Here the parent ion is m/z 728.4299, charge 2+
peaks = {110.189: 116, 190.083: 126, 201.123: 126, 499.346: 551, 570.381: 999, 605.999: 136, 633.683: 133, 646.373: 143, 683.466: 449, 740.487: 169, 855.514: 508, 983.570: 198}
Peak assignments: b3 (499.346); b4 (570.381); b5 (683.466); b6 (740.487); b7 (855.514); b8 (983.570)
Proposed peptide: (+229.16)-IGVAIGDQILDL (0.99)
Elemental formula: C63[13C]4H115N14[15N]O20 | Monoisotopic mass: 1454.8547 Da | Error: -6.5 ppm | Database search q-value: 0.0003 | From protein: Fumarylacetoacetase isoform X1 (fah, A0AC58FY41) | Location: 33-44 | Species: Danio rerio | Precursor neutral mass: 1454.845 Da | Termini: one end was not made by the enzyme

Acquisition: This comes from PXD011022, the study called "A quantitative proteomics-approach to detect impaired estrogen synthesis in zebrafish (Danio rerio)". Origin (species): Danio rerio. The sample: material: liver; time: 21 days exposure. The proteins underwent trypsin digestion. Measurements were performed with Q Exactive as the instrument.